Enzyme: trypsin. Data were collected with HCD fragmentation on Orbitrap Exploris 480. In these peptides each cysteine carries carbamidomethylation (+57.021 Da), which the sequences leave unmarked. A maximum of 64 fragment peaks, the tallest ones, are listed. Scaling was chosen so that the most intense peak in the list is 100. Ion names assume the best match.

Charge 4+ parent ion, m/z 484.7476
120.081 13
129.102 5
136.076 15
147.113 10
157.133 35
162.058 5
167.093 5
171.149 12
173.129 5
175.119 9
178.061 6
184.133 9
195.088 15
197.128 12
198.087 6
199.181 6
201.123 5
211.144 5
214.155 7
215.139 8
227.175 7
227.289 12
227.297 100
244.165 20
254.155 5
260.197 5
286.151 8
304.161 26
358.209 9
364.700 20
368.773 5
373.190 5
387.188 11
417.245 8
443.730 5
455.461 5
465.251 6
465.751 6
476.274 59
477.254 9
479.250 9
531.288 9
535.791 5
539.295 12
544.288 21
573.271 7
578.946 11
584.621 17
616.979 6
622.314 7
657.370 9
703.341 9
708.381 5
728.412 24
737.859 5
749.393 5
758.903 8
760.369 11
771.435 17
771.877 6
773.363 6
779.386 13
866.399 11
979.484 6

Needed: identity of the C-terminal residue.
Arginine, written R.

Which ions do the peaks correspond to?
  175.119 y1 +R
  304.161 y2 +E
  417.245 y3 +L
  531.288 y4 +N
  703.341 y6 +GD
  866.399 y7 +Y
  979.484 y8 +I
  779.386 y14^2+
  584.621 y16^3+ +GH
  622.314 y17^3+ +L
  479.250 b10^2+
  535.791 b11^2+ +I
  760.369 b15^2+
  286.151 y2-18
  157.133 a2
  214.155 a3
  136.076 immonium Y

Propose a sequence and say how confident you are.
{"ALGHGVDLGHIYGDNLER": "99%"}
Probable second peptide in the scan: QLALWNPK, 2+, precursor 485.28. Ions: y1 147.113, y2 244.165, y3 358.209, y4 544.288, y5 657.370, y6 728.412